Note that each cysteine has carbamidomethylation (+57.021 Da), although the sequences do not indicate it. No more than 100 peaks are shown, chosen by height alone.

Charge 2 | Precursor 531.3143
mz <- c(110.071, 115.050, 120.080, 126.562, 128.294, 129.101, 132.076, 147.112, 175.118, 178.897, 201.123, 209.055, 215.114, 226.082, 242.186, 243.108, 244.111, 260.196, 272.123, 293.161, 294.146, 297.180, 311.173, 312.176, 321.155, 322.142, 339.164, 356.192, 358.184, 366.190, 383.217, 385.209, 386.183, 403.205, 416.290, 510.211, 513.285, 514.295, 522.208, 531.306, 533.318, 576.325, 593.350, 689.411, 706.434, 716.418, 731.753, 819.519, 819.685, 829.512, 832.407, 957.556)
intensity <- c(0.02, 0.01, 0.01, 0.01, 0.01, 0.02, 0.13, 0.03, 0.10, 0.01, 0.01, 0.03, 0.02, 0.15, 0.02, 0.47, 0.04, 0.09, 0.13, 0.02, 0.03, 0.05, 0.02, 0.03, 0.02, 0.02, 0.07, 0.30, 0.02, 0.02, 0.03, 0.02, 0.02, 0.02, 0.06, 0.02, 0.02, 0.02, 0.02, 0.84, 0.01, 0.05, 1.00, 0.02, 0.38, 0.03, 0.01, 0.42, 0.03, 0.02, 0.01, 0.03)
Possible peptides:
  NQLLPLAHR	very strong, 99%
Mods: none; Explained intensity: 63%; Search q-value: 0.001; Observed mass: 1060.614 Da
Peak annotations: 110.071 imm. H; 175.118 y1; 215.114 a2; 226.082 b2-NH3; 243.108 b2; 244.111 b2 iso1; 297.180 y5++; 312.176 y2; 339.164 b3-NH3; 356.192 b3; 366.190 y3-NH3; 383.217 y3; 576.325 y5-NH3; 593.350 y5; 689.411 y6-NH3; 706.434 y6; 819.519 y7

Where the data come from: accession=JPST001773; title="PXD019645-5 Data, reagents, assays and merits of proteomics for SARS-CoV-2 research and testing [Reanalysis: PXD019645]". The enzyme used for digestion was trypsin. Instrument | Orbitrap Fusion Lumos.